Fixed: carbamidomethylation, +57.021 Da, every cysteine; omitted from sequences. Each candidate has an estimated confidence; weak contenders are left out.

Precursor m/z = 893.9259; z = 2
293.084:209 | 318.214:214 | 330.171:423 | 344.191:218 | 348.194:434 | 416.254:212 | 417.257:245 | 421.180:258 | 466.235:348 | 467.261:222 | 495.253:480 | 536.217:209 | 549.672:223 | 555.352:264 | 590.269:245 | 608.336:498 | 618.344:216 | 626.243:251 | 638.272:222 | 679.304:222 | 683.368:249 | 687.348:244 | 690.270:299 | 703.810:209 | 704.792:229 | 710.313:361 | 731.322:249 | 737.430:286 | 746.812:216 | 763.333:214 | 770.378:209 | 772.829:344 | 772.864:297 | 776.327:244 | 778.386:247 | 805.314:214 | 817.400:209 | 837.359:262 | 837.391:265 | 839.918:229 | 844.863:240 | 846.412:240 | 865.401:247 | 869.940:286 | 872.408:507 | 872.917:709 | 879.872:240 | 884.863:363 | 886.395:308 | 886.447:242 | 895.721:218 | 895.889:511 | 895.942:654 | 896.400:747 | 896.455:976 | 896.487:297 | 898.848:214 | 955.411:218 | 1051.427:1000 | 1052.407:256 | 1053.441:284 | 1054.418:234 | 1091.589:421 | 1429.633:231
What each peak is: 348.194 -> b3 | 417.257 -> b7²⁺ | 466.235 -> y3 | 467.261 -> a4 | 495.253 -> b4 | 590.269 -> y9²⁺ | 608.336 -> b5 | 710.313 -> y5 | 1051.427 -> y8
Candidate: SFLFLKPEDEDYQR
Certainty: secure, 99%
Mods: none; Molecular formula: C82H119N19O26; Error: -11.3 ppm; Backbone bonds with an ion: 7 of 13; Observed mass: 1785.837 Da; Residues the ladder does not order: S1-L3, E8-D9, E10-D11, Y12-R14

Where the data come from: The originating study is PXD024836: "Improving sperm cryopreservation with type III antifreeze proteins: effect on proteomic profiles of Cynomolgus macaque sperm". Experimental condition: organism: Macaca fascicularis; material: sperm. Digestion: trypsin. Spectra were acquired on timsTOF Pro.